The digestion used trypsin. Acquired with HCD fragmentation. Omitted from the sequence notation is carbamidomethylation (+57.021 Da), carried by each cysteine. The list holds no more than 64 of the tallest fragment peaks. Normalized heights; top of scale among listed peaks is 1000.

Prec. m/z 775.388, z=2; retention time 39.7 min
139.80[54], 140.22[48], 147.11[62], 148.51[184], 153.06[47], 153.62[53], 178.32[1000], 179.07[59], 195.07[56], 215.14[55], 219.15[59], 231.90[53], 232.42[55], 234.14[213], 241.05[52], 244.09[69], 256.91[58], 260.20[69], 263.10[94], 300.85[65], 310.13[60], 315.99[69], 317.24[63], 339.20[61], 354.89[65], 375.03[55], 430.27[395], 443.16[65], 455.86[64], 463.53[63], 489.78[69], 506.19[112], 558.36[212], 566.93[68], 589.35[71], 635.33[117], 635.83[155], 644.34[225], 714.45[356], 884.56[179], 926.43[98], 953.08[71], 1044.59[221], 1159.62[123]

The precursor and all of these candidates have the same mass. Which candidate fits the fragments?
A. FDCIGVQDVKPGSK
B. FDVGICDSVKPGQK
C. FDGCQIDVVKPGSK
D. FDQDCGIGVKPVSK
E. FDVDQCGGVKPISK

Candidate D. Matched ions (b and y): 4 for A, 3 for B, 5 for C, 11 for D and 4 for E.

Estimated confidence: firm
Peak identities: y1 at 147.11 | y2 at 234.14 | internal-DQ at 244.09 | b2 at 263.10 | y4 at 430.27 | b4 at 506.19 | y5 at 558.36 | y12-18^2 at 635.33 | y12-17^2 at 635.83 | y12^2 at 644.34 | y7 at 714.45 | y9 at 884.56 | y10 at 1044.59 | y11 at 1159.62